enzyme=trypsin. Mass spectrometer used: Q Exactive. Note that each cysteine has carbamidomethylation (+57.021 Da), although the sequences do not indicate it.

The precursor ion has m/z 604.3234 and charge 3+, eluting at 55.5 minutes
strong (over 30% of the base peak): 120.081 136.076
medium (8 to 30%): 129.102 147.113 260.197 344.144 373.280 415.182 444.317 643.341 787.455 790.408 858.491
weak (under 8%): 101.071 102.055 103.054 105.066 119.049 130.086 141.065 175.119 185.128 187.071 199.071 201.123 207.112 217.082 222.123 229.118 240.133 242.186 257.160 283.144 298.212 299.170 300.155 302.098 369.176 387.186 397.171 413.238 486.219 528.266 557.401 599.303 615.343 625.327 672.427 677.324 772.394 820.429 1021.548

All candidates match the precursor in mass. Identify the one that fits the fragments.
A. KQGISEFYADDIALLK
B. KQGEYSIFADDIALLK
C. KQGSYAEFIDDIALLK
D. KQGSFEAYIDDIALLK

It is A, KQGISEFYADDIALLK. Matched b and y ions by option: 12 for A, 9 for B, 8 for C and 9 for D.

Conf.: 0.99
Fragment annotation: y1 = 147.113, y2 = 260.197, y3 = 373.280, y4 = 444.317, y5 = 557.401, y6 = 672.427, y7 = 787.455, y8 = 858.491, y9 = 1021.548, b2 = 257.160, b6 = 643.341, b7 = 790.408, y1-H2O = 129.102, y1-NH3 = 130.086, y2-H2O = 242.186, b2-NH3 = 240.133, b2-H2O^2+ = 120.081, b6-H2O = 625.327, b7-H2O = 772.394, a6 = 615.343, int IA = 185.128, int AD = 187.071, int SE-H2O = 199.071, int IS = 201.123, int SE = 217.082, int DI = 229.118, int IAL = 298.212, int QGI = 299.170, int DIA = 300.155, int ADD = 302.098, int DDI = 344.144, int GISE = 387.186, int DIAL = 413.238, int ADDI = 415.182, imm. Q = 101.071, imm. E = 102.055, imm. Y = 136.076